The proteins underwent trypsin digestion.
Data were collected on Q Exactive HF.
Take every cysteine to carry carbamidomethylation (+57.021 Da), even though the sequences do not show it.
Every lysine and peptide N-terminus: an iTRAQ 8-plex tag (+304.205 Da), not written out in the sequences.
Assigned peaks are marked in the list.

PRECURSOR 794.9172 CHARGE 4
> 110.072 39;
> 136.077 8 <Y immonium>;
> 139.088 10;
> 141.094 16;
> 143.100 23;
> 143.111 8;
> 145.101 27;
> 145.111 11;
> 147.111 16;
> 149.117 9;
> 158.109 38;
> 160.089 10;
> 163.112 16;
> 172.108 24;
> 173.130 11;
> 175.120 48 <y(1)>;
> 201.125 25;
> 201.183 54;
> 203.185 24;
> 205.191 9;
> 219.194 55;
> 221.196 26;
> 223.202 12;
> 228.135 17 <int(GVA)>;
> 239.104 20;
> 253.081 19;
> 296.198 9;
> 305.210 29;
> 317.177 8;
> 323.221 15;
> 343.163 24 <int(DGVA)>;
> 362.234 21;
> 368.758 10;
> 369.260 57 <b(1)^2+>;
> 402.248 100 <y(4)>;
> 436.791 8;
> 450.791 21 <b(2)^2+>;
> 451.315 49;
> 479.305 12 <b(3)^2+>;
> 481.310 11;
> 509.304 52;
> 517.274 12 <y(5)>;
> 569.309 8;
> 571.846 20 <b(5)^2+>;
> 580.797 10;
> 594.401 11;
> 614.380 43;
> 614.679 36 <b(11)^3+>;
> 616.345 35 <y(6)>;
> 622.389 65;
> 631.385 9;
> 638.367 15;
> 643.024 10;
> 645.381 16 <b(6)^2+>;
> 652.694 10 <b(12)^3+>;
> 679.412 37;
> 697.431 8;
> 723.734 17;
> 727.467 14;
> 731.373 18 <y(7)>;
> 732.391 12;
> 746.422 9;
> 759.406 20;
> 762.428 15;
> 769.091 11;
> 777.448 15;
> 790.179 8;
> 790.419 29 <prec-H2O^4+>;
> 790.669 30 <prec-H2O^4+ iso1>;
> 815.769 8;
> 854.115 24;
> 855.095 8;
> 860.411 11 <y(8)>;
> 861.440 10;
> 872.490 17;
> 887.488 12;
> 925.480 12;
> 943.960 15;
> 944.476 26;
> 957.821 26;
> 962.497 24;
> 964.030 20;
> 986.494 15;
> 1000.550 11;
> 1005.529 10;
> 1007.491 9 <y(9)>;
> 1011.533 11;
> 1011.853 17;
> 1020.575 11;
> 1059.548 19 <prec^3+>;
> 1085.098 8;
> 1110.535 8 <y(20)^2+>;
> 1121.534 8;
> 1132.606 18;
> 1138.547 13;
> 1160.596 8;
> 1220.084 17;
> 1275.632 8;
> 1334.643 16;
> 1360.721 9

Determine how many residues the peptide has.
23 residues in total.

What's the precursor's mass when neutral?
3175.640 Da, from (m/z − 1.00728) × 4.

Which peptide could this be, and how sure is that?
KYGGQFPSRPDNVDFEDVDGVAR (prob. 0.90)

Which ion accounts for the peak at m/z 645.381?
m/z 645.381 corresponds to b(6)^2+, i.e. the first 6 residues (KYGGQF), charge 2+.

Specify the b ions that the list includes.
b1, b2, b3, b5, b6, b11 and b12.